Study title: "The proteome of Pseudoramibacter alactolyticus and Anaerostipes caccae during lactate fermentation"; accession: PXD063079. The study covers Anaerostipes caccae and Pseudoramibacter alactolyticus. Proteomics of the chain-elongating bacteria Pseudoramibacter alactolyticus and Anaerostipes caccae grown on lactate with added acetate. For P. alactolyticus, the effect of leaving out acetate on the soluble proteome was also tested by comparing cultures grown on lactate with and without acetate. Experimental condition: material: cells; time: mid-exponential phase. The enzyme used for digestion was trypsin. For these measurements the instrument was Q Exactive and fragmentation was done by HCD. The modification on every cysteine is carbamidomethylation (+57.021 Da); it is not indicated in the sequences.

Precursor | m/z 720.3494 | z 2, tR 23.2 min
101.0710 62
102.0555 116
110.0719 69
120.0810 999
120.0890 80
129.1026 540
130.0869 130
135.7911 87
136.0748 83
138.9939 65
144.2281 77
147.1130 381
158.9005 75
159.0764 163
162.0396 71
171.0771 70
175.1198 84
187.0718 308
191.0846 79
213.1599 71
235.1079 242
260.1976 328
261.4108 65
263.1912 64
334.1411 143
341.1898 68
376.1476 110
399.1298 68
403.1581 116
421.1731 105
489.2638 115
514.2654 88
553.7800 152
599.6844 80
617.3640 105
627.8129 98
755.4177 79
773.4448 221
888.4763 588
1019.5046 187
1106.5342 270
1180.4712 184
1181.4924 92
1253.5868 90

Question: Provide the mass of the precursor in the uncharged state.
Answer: Subtract 1.00728 from the m/z and multiply the result by 2: 1438.684 Da.

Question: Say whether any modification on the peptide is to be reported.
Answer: Yes. Modification(s): deamidation on N6.

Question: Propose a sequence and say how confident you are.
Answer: GEFSMN[+0.9840]GVKNDLK
Conf.: confident, 99%

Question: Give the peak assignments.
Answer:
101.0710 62 ?
102.0555 116 immonium E
110.0719 69 ?
120.0810 999 immonium F
120.0890 80 ?
129.1026 540 y(1)-H2O
130.0869 130 y(1)-NH3
135.7911 87 ?
136.0748 83 ?
138.9939 65 ?
144.2281 77 ?
147.1130 381 y(1)
158.9005 75 ?
159.0764 163 a(2)
162.0396 71 ?
171.0771 70 ?
175.1198 84 ?
187.0718 308 b(2)
191.0846 79 ?
213.1599 71 ?
235.1079 242 FS internal
260.1976 328 y(2)
261.4108 65 ?
263.1912 64 ?
334.1411 143 b(3)
341.1898 68 ?
376.1476 110 ?
399.1298 68 ?
403.1581 116 b(4)-H2O
421.1731 105 b(4)
489.2638 115 y(4)
514.2654 88 ?
553.7800 152 y(10)^2
599.6844 80 ?
617.3640 105 y(5)
627.8129 98 ?
755.4177 79 ?
773.4448 221 y(7)
888.4763 588 y(8)
1019.5046 187 y(9)
1106.5342 270 ?
1180.4712 184 ?
1181.4924 92 ?
1253.5868 90 ?

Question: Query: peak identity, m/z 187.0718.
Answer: Ion b(2) is the peak at m/z 187.0718: the first 2 residues (GE), charge 1+.

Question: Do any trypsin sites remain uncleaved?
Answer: It contains 1, located after K9.

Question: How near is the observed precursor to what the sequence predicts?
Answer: Referenced to the computed m/z of 720.3454, the error is +5.6 ppm.

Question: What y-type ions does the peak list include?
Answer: y1, y2, y4, y5, y7, y8, y9 and y10.